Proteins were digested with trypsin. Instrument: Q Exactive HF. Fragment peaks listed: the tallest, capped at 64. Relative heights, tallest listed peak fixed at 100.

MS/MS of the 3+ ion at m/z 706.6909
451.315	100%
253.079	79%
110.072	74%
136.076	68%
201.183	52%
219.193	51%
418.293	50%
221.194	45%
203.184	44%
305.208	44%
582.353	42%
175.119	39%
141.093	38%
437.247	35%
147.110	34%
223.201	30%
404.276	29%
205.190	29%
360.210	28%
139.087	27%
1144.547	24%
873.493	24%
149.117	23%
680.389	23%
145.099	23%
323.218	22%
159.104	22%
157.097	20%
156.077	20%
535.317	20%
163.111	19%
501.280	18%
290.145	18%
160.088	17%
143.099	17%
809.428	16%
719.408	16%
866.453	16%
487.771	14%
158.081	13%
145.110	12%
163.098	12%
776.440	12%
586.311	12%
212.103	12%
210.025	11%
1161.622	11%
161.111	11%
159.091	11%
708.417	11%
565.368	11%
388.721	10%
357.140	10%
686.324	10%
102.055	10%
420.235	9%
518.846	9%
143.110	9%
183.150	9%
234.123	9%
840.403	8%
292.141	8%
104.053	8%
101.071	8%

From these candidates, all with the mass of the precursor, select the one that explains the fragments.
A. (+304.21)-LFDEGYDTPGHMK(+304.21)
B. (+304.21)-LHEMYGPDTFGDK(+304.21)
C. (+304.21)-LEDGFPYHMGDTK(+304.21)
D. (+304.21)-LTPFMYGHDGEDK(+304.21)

A: (+304.21)-LFDEGYDTPGHMK(+304.21).

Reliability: high
Annotated peaks:
102.055 → imm. E
104.053 → imm. M
110.072 → imm. H
136.076 → imm. Y
292.141 → internal-PGH
360.210 → y_3 2+
388.721 → y_4 2+
418.293 → b_1
437.247 → y_5 2+
451.315 → y_1
487.771 → y_6 2+
565.368 → b_2
582.353 → y_2
680.389 → b_3
719.408 → y_3
776.440 → y_4
809.428 → b_4
866.453 → b_5
873.493 → y_5
1144.547 → b_7